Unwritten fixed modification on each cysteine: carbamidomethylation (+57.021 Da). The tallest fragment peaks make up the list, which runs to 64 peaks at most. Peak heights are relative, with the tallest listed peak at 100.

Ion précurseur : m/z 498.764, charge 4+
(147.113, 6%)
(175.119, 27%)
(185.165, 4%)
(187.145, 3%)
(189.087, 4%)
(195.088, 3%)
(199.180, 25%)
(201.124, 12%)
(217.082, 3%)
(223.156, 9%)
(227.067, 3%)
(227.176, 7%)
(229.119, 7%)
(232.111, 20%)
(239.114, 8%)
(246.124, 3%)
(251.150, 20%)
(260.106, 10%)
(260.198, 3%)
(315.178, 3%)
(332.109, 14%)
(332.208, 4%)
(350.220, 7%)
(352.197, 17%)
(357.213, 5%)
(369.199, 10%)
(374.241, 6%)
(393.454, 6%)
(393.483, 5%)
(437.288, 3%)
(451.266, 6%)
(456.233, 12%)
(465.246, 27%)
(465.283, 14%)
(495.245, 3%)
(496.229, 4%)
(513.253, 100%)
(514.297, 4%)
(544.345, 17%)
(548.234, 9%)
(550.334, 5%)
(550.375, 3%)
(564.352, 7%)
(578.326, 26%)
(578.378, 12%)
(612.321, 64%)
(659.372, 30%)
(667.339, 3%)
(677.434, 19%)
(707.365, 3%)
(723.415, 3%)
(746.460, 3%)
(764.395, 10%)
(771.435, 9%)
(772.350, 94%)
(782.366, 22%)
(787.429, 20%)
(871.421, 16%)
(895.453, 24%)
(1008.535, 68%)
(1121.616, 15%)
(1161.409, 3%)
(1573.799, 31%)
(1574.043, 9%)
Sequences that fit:
1. LLTHLVSEDLVCVGSGHR, 0.98
Modifications: only the fixed ones | Molecular formula: C85H142N26O27S | Backbone bonds with an ion: 11 of 17 | Observed mass: 1991.027 Da
Marked peaks: 175.119 y1, 369.199 y3, 456.233 y4, 513.253 y5, 612.321 y6, 772.350 y7, 871.421 y8, 227.176 b2, 465.283 b4, 677.434 b6, 1008.535 b9, 1121.616 b10, 495.245 y5-H2O, 496.229 y5-NH3, 746.460 b7-H2O, 199.180 a2, 437.288 a4, 189.087 int(SE-CO), 195.088 int(GH), 201.124 int(DL-CO), 217.082 int(SE), 229.119 int(DL), 232.111 int(VC-CO), 239.114 int(TH), 260.106 int(VC), 332.109 int(SED), 352.197 int(LTH), 451.266 int(THLV)
Probable second peptide in the scan: HLVDLEGADGLNLK, charge 3, m/z 498.60; its peaks: 147.113 y1, 251.150 b2, 260.198 y2, 350.220 b3, 374.241 y3, 465.246 b4, 544.345 y5, 578.326 b5, 659.372 y6, 764.395 b7, 787.429 y8

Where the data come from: The sample material stems from Schistosoma mansoni. Sample conditions: material: esophageal fragment; time: adult, 45 days after mouse infection. Digestion: trypsin.